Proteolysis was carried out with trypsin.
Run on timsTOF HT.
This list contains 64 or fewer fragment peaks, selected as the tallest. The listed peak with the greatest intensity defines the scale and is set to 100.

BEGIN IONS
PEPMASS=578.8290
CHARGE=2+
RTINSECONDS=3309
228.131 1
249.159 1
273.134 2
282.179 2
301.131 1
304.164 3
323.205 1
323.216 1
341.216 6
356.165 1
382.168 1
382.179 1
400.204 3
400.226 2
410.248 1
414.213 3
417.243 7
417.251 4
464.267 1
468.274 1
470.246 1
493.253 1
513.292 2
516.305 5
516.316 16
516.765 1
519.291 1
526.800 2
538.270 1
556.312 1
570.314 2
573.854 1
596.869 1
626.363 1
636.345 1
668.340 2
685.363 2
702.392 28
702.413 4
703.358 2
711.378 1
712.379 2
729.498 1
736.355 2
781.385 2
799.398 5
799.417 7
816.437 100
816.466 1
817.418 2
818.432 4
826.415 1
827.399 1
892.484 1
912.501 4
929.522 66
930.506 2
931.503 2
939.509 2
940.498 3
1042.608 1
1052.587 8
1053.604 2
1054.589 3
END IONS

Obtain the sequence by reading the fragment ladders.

A precursor at m/z 578.8290 with charge 2+ means a neutral mass of 1155.643 Da.

From a start of water plus a proton (19.018), the y ions read from the C-terminal end:
y2 304.164: +285.146 = a gap that fits E + R, or V + W (order open)
y3 417.243: +113.079 = L/I
y4 516.316: +99.073 = V
y5 702.392: +186.076 = W
y6 816.437: +114.045 = N
y7 929.522: +113.085 = L/I
y8 1042.608: +113.086 = L/I
The whole peptide (MH+) lies 114.04 above the last y ion, matching N

b series (read from the N-terminus; start 1.007, a proton):
b2 228.131: +227.124 = a gap that fits A + R, or L/I + N, or Q + V (order open)
b3 341.216: +113.085 = L/I

Putting the steps together: NLLNWVL[285.146]. This is not a full sequence. Leu and Ile weigh the same, so both are written L.

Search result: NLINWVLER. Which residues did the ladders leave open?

285.146: ER, 285.144 by calculation
Calculated mass 1155.640 Da; observed 1155.643 Da.

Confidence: 0.99
Peak labels:
- b(2), 228.131
- NW-CO internal, 273.134
- NW internal, 301.131
- y(2), 304.164
- b(3)-H2O, 323.205
- b(3), 341.216
- y(6)-NH3²⁺, 400.204
- y(3)-NH3, 400.226
- INW internal, 414.213
- y(3), 417.243
- y(8)-NH3²⁺, 513.292
- y(4), 516.316
- precursor-NH3²⁺, 570.314
- y(5)-NH3, 685.363
- y(5), 702.392
- y(6)-NH3, 799.417
- y(6), 816.437
- y(7)-NH3, 912.501
- y(7), 929.522
- y(8), 1042.608